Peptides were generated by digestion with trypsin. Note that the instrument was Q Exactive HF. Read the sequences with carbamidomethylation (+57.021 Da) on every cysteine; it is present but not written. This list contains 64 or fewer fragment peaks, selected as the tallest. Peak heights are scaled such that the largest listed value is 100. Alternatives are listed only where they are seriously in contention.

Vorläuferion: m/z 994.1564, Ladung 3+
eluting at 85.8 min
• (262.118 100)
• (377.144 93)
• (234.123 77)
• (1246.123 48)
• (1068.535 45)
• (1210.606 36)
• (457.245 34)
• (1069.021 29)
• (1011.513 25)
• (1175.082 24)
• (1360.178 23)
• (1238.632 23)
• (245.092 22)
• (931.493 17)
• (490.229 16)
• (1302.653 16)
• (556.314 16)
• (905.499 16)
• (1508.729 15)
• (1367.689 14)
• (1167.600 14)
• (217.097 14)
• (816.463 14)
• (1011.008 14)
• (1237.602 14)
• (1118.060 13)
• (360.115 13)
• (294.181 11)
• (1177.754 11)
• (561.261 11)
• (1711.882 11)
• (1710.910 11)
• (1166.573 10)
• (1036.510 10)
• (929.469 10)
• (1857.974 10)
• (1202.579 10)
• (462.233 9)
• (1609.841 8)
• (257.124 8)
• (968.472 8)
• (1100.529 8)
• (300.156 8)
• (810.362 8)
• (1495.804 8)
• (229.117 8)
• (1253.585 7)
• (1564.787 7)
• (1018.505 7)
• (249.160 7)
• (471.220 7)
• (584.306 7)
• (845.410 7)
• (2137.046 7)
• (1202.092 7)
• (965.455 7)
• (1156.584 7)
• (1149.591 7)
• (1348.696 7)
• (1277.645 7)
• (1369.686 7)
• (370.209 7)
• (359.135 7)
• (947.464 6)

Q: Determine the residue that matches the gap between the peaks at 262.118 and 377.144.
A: The gap equals 115.026 and corresponds to aspartate (D), which has a residue mass of 115.027.

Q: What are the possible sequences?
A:
1. NFDIAANVDYFTNKEAVHDFLVYFK | 99%

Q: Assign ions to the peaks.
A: 262.118: b2; 377.144: b3; 234.123: a2; 1246.123: y21++; 1068.535: y8; 1210.606: y20++; 457.245: y3; 1011.513: y16++ isotope; 1175.082: y19++; 1360.178: y23++; 245.092: b2-NH3; 931.493: y7; 490.229: b4; 1302.653: y22++; 556.314: y4; 1367.689: y11; 1167.600: y9; 816.463: y6; 1011.008: y16++; 1237.602: y21-NH3++; 1118.060: y18++; 360.115: b3-NH3; 294.181: y2; 561.261: b5; 1710.910: y14; 1166.573: y19-NH3++; 929.469: y15++; 1857.974: y15; 462.233: a4; 1609.841: y13; 257.124: int AAN; 300.156: int DIA; 1495.804: y12; 229.117: int DI; 1253.585: b22-H2O++; 584.306: y9++; 845.410: b8; 1202.092: y20-NH3++; 1149.591: y9-H2O; 370.209: int IAAN; 359.135: b3-H2O

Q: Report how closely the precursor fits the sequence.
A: The mass error is +1.0 ppm, as the calculated m/z is 994.1554.